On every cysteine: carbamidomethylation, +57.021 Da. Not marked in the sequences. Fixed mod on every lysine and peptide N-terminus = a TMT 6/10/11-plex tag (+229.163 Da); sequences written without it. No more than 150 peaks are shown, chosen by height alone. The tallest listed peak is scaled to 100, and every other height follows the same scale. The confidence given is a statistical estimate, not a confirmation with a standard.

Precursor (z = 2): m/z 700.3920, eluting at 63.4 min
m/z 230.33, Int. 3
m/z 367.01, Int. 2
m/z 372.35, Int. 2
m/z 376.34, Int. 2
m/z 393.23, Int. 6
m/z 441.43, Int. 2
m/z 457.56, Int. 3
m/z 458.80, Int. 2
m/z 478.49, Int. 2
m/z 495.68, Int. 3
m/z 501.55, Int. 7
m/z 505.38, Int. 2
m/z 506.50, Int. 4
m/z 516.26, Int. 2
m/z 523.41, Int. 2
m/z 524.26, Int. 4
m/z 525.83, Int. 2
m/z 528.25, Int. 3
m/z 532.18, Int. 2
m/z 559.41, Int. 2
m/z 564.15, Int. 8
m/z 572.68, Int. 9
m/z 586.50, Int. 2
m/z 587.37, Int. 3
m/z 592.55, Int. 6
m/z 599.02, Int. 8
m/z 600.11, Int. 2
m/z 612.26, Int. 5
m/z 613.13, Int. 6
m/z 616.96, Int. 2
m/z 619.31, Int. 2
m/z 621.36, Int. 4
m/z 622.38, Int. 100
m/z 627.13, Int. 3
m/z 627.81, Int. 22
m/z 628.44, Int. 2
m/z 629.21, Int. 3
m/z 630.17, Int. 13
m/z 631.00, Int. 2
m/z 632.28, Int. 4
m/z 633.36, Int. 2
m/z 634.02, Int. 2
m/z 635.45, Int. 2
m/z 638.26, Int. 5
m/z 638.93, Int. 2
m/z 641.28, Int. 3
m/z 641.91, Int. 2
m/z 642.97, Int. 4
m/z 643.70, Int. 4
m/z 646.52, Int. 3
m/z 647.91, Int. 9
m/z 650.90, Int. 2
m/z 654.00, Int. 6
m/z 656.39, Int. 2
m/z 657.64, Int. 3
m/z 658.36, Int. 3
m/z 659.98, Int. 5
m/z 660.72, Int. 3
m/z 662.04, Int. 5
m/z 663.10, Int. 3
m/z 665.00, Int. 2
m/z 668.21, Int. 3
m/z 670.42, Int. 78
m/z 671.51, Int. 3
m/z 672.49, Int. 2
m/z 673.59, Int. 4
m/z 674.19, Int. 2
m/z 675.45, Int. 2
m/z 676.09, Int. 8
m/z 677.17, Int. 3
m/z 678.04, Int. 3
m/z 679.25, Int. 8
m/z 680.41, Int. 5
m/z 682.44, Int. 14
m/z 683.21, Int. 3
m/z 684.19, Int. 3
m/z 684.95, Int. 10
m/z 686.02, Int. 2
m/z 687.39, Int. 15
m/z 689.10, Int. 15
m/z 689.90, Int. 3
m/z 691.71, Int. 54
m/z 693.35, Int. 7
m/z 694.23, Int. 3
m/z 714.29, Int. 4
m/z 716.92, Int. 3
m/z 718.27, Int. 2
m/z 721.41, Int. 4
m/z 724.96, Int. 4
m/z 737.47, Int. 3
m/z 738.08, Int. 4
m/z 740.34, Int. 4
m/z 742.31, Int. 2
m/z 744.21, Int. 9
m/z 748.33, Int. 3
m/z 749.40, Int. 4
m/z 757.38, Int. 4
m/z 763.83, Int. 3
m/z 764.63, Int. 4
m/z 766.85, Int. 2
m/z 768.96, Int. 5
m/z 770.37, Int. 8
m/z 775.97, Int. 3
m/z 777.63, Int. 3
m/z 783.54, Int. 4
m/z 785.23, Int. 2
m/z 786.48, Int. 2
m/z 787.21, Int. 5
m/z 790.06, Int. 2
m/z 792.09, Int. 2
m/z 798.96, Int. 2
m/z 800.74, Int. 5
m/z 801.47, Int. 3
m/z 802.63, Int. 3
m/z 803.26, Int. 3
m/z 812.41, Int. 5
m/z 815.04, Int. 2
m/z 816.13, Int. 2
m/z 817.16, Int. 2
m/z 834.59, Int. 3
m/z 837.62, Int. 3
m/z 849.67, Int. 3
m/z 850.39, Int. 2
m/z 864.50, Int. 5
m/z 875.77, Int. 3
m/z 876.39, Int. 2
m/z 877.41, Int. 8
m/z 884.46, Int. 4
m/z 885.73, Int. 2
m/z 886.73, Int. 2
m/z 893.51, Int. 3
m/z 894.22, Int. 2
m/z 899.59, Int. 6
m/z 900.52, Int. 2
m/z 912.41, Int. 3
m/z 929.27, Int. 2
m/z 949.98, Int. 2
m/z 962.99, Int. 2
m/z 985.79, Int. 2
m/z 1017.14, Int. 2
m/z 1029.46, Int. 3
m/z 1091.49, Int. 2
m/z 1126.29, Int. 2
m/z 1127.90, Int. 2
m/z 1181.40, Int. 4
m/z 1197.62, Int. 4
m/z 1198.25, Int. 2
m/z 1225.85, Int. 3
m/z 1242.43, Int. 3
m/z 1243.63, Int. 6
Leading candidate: YIIEELNVR plus a sodium ion in place of a proton (+21.982 Da), site not determined
Probability: 0.25
Alternatives: something else (prob. 0.75)
Matched peaks:
m/z 630.17: y_5
m/z 393.23: b_1
m/z 770.37: b_4
m/z 899.59: b_5
m/z 691.71: precursor-H2O++
m/z 631.00: y_5 iso1
m/z 900.52: b_5 iso1

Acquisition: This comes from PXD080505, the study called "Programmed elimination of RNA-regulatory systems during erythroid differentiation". The study's record names Homo sapiens and Mus musculus. The study asks how the CTLH (GID) ubiquitin ligase complex, directed by YPEL5, eliminates RNA-regulatory proteins during late erythropoiesis. These runs are the 12 basic reversed-phase fractions of one TMT-multiplexed proteomics experiment on sorted blood reticulocytes, apparently comparing mice deficient in UBE2H or MAEA (CTLH pathway components) with controls. Sorted reticulocytes lysed in urea, reduced/alkylated, chloroform-methanol precipitated, Trypsin/LysC digested, TMT labeled, pooled, basic pH reversed-phase fractionated (12 fractions), nanoLC on Accucore C18, Orbitrap Lumos/Ascend with FAIMS in SPS-MS3 mode. Conditions of this sample: material: sorted blood reticulocytes; method: TMT multiplexed, SPS-MS3 with FAIMS; fraction: BPRP fraction 07. For digestion, trypsin was used. Fragmentation used: CID. Fragment masses are of low resolution, good to about 0.5 m/z.